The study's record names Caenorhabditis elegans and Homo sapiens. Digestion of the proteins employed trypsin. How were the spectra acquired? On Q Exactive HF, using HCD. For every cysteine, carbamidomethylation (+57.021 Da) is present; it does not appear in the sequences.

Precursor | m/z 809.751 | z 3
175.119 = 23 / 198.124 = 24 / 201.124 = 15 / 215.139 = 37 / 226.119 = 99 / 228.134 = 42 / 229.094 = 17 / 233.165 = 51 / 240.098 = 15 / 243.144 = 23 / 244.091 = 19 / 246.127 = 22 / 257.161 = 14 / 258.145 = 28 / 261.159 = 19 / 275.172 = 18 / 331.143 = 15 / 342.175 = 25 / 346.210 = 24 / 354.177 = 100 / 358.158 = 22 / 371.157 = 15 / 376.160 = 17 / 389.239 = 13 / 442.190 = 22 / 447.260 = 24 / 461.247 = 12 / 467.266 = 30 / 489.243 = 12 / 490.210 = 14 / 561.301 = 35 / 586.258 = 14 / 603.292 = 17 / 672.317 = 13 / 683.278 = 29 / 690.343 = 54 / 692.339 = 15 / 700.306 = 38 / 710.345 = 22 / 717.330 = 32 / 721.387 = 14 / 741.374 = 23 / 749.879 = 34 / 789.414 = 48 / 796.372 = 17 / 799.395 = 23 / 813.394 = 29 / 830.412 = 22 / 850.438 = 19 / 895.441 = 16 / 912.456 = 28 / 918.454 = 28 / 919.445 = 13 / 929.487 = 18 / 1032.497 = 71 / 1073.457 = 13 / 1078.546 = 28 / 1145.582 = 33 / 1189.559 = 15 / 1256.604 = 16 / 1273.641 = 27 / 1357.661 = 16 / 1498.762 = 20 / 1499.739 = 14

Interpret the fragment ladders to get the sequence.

Precursor at m/z 809.751 and 3+, hence neutral mass 2426.231 Da.

The y-ion series, read from the C-terminus, with a start of 19.018 (water plus a proton):
y2 275.172: +256.154 = perhaps K + Q (order unknown)
y3 346.210: +71.038 = A
y4 447.260: +101.050 = T
y5 561.301: +114.041 = N
y6 690.343: +129.042 = E
y7 789.414: +99.071 = V
y8 918.454: +129.040 = E
y9 1032.497: +114.043 = N
y10 1145.582: +113.085 = L/I
y11 1273.641: +128.059 = Q
y13 1498.762: +225.121 = perhaps P + Q (order unknown)
Subtract the last y ion from the whole peptide (MH+): 928.48 = a gap (residues unknown)

b series (read from the N-terminus; start 1.007, a proton):
b2 228.134: +227.127 = perhaps A + R, or L/I + N, or Q + V (order unknown)
b3 342.175: +114.041 = N
b4 489.243: +147.068 = F
b5 603.292: +114.049 = N
b6 717.330: +114.038 = N
b7 830.412: +113.082 = L/I
b8 929.487: +99.075 = V

The steps fix <gap 227.127>NFNNLV<gap 225.121>QLNEVENTA<gap 256.154>, where a mass stands for residues that they leave open. Mass does not tell L from I, so L stands for either.

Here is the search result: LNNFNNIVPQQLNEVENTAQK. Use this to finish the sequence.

The gap of 227.127 is LN, calculated 227.127.
The gap of 225.121 is PQ, calculated 225.111.
The gap of 256.154 is QK, calculated 256.154.
Calculated mass 2426.219 Da; observed 2426.231 Da.

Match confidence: secure
Matched peaks:
198.124  internal PQ-CO
226.119  internal PQ
228.134  b(2)
229.094  internal NN
257.161  y(2)-H2O
258.145  y(2)-NH3
275.172  y(2)
342.175  b(3)
346.210  y(3)
354.177  internal PQQ
376.160  internal NNF
447.260  y(4)
467.266  internal PQQL
489.243  b(4)
561.301  y(5)
586.258  b(5)-NH3
603.292  b(5)
690.343  y(6)
692.339  y(12)-H2O 2+
700.306  b(6)-NH3
710.345  internal PQQLNE
717.330  b(6)
741.374  y(13)-NH3 2+
749.879  y(13) 2+
789.414  y(7)
813.394  b(7)-NH3
830.412  b(7)
912.456  b(8)-NH3
918.454  y(8)
929.487  b(8)
1032.497  y(9)
1145.582  y(10)
1256.604  y(11)-NH3
1273.641  y(11)
1498.762  y(13)